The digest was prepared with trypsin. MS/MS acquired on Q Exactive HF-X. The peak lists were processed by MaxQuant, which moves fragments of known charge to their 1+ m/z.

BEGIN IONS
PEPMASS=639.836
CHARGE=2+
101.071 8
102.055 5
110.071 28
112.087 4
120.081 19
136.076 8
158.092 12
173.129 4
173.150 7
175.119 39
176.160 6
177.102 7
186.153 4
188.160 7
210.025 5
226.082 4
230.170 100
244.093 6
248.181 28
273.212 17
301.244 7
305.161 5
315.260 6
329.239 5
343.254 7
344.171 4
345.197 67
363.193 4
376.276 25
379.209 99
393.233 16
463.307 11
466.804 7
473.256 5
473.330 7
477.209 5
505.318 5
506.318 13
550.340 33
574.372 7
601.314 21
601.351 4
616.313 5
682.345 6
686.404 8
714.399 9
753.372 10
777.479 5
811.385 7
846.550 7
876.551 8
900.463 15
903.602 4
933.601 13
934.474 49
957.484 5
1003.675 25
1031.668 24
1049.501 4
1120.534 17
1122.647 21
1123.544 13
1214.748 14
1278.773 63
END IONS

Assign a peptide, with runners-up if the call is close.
{"[+229.1629]-N[+0.9840]GAQIADGFR": "very strong"}

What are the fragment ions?
y1 +R = 175.119, y3 +GF = 379.209, y9 = 934.474, b1 +[+229.1629]-N[+0.9840] = 345.197, b3 +GA = 473.256, b4 +Q = 601.314, b5 +I = 714.399, b7 +AD = 900.463, b8 +G = 957.484, y1-NH3 = 158.092, y2-NH3 = 305.161, y4-NH3 = 477.209, a5 = 686.404, internal ADG = 244.093, Q immonium = 101.071, R-NH3 immonium = 112.087, F immonium = 120.081, cleaved tag = 230.170